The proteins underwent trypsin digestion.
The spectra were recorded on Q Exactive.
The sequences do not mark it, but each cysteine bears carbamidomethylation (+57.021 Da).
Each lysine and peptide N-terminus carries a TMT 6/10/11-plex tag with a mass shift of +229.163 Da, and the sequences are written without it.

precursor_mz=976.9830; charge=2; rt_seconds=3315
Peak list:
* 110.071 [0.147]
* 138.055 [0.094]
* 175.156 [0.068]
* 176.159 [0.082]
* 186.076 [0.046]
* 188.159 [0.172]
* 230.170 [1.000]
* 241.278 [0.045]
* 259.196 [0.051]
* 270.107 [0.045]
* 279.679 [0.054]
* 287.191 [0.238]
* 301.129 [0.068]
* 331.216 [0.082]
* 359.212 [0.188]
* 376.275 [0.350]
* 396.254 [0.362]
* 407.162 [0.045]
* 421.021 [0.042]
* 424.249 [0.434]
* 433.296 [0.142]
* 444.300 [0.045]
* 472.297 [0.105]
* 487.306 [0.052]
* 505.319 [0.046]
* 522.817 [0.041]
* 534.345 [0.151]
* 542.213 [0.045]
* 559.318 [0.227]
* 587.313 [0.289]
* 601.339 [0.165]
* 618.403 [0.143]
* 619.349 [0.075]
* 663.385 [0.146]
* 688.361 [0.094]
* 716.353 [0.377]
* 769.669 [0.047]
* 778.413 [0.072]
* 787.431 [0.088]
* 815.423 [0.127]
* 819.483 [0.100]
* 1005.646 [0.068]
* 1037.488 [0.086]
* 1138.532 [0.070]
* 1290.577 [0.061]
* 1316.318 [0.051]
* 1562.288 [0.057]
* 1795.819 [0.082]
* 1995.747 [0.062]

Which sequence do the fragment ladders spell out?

Taking the precursor at m/z 976.9830 with its charge of 2+, we get a neutral mass of 1951.951 Da.

Here is the y series, read from the C-terminus and starting from water plus a proton (19.018):
y1 376.275: +357.257 = K(+229.16)
y2 433.296: +57.021 = G
y3 534.345: +101.049 = T
y4 663.385: +129.040 = E
y5 778.413: +115.028 = D
y ion 1037.488: +259.075 = unidentified residues
y ion 1138.532: +101.044 = T
Step from the final y ion to the whole peptide (MH+): 814.43 = unidentified residues

The b ladder begins at 1.007 (a proton) and is read from the N-terminus:
b1 287.191: +286.184 = G with the terminal +229.16
b2 424.249: +137.058 = H
b3 587.313: +163.064 = Y
b4 716.353: +129.040 = E
b5 815.423: +99.070 = V
b ion 1290.577: +475.154 = unidentified residues

These steps get as far as GHYEVT<gap 259.075>DETGK, leaving the gaps open.

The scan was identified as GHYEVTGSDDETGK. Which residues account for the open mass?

259.075: GSD, 259.080 by calculation
Total: 1951.953 Da calculated, 1951.951 Da from the precursor.

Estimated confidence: near certain, 99%
Fragment annotation:
- immonium H, 110.071
- whole tag, 230.170
- a(1), 259.196
- b(1), 287.191
- HY internal, 301.129
- y(1), 376.275
- a(2), 396.254
- b(2), 424.249
- y(2), 433.296
- y(3), 534.345
- a(3), 559.318
- b(3), 587.313
- y(4), 663.385
- a(4), 688.361
- b(4), 716.353
- y(5), 778.413
- a(5), 787.431
- b(5), 815.423
- y(8), 1037.488
- y(9), 1138.532
- b(10), 1290.577